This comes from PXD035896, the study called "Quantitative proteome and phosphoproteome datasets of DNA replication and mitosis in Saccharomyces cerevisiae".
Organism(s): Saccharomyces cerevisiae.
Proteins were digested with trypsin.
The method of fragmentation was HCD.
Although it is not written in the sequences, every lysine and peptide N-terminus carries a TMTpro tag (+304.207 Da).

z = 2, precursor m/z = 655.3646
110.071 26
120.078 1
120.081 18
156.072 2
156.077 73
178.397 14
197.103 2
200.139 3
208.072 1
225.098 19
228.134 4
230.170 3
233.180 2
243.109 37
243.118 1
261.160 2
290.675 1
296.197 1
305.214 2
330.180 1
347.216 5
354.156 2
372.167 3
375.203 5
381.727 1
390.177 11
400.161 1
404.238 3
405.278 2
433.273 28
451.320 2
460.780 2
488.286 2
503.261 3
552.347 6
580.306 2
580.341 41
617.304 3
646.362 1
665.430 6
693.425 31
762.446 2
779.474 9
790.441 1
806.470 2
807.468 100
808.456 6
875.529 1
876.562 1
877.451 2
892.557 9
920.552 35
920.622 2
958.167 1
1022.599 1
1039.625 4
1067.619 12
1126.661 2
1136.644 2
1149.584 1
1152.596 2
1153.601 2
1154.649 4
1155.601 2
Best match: QFLNIFSH - 0.99
Elemental formula: C56[13C]7H93N13[15N]2O15
Calculated mass: 1308.7151 Da
Share of listed intensity explained: 87%
Bond coverage: 7 of 7
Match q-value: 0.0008
From protein: Mitochondrial FAD-linked sulfhydryl oxidase ERV1 (ERV1, P27882)
Location: 119-126
Protein's organism: Saccharomyces cerevisiae
Observed mass: 1308.715 Da
Explained peaks:
807.468 → b4
156.077 → y1
580.341 → b2
243.109 → y2
920.552 → b5
693.425 → b3
433.273 → b1
110.071 → imm. H
225.098 → y2-H2O
120.081 → imm. F
1067.619 → b6
390.177 → y3
892.557 → a5
779.474 → a4
665.430 → a3
552.347 → a2
375.203 → internal FLN
228.134 → internal LN
1039.625 → a6
1154.649 → b7
503.261 → y4
372.167 → y3-H2O
617.304 → y5
200.139 → internal LN-CO
305.214 → intact tag
405.278 → a1
1126.661 → a7
488.286 → internal FLNI
261.160 → internal FL
877.451 → y7
1136.644 → b7-H2O
790.441 → b4-NH3
646.362 → prec-H2O^2